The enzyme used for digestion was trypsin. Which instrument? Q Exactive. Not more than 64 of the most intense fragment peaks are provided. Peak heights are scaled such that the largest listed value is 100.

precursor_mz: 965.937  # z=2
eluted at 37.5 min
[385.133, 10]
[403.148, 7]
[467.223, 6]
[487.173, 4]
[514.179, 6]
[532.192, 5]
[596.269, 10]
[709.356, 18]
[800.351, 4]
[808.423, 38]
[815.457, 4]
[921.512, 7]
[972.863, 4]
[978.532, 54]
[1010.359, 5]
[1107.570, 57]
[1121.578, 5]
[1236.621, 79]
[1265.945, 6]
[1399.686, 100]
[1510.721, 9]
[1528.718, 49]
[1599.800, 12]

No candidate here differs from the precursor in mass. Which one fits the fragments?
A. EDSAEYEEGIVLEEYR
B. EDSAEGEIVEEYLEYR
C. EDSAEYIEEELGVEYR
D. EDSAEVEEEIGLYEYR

The answer is A. Per candidate, the matched b and y ions number 13 for A, 5 for B, 6 for C and 5 for D.

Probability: 99%
Fragment matches:
- 385.133: b4-H2O
- 403.148: b4
- 467.223: y3
- 514.179: b5-H2O
- 532.192: b5
- 596.269: y4
- 709.356: y5
- 808.423: y6
- 921.512: y7
- 978.532: y8
- 1010.359: b9
- 1107.570: y9
- 1236.621: y10
- 1399.686: y11
- 1510.721: y12-H2O
- 1528.718: y12